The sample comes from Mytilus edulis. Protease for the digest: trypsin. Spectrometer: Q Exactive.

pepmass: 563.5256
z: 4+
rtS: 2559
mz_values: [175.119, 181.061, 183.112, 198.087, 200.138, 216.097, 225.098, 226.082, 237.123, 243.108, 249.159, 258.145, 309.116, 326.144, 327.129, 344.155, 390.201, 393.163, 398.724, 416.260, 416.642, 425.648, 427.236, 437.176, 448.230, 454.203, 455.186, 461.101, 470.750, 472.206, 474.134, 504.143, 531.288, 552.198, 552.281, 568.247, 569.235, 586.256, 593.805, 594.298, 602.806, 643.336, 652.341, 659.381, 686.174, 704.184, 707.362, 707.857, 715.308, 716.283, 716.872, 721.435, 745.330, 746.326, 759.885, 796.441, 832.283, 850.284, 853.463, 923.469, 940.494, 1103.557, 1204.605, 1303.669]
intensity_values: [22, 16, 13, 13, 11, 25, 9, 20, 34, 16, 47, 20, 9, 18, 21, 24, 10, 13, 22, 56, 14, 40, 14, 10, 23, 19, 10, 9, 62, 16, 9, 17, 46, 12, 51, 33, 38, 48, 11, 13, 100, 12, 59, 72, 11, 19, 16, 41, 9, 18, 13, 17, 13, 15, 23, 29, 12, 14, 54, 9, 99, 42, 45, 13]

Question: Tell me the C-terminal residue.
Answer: Arginine (R)

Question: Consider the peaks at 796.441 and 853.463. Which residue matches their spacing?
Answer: Observed difference: 57.022. Matching residue: glycine (G). Residue mass: 57.021.

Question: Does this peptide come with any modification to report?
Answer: No, there is none to report.

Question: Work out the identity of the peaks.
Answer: 175.119: y1+; 416.260: y3+; 531.288: y4+; 659.381: y5+; 796.441: y6+; 398.724: y6++; 853.463: y7+; 427.236: y7++; 940.494: y8+; 470.750: y8++; 1103.557: y9+; 552.281: y9++; 1204.605: y10+; 602.806: y10++; 1303.669: y11+; 652.341: y11++; 759.885: y13++; 243.108: b2+; 344.155: b3+; 586.256: b5+; 923.469: y8-NH3+; 593.805: y10-H2O++; 594.298: y10-NH3++; 643.336: y11-H2O++; 707.362: y12-H2O++; 707.857: y12-NH3++; 225.098: b2-H2O+; 226.082: b2-NH3+; 326.144: b3-H2O+; 327.129: b3-NH3+; 454.203: b4-H2O+; 455.186: b4-NH3+; 568.247: b5-H2O+; 569.235: b5-NH3+; 715.308: b6-H2O+; 198.087: NT-H2O internal; 216.097: NT internal

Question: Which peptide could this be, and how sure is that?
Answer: QNTQNFSQVTYSGHKDQLR (confidence 99%)